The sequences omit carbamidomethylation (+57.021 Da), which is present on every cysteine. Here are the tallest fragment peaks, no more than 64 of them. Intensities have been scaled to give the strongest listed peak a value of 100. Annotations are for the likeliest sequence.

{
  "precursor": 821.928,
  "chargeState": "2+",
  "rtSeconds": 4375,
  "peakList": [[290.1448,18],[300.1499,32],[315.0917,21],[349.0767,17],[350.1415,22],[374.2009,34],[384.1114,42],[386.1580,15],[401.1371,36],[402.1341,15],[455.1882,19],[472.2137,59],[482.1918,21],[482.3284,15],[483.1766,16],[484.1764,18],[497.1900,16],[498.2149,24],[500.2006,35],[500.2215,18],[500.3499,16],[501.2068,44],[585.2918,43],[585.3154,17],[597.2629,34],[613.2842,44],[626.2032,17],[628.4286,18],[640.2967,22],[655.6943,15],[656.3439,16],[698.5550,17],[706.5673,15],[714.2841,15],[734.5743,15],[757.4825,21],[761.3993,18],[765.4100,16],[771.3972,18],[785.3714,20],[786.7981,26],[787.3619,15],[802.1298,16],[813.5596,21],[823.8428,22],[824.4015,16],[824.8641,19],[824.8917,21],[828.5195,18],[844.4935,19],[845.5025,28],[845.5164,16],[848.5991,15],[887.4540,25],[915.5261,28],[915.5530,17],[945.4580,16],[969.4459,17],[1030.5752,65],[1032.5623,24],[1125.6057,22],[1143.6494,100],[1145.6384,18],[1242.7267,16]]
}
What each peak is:
300.1499 → int IDA
384.1114 → b4-17
401.1371 → b4
482.1918 → b5-18
483.1766 → b5-17
500.2006 → b5
585.2918 → a6
613.2842 → b6
628.4286 → y6
757.4825 → y7
844.4935 → y8
915.5530 → y9
1030.5752 → y10
1143.6494 → y11
1242.7267 → y12
Possible peptides:
1. NNDGVIDASEIIAALK (0.90)
PTMs: none
Chemical formula: C70H119N19O26
Matched intensity: 34%
Bonds covered: 7 of 15
Observed mass: 1641.841 Da

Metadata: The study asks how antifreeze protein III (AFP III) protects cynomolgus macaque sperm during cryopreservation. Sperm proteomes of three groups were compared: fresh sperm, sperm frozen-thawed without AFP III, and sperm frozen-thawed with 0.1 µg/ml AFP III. Experimental condition: organism: Macaca fascicularis; material: sperm. The protease here was trypsin. Run on timsTOF Pro.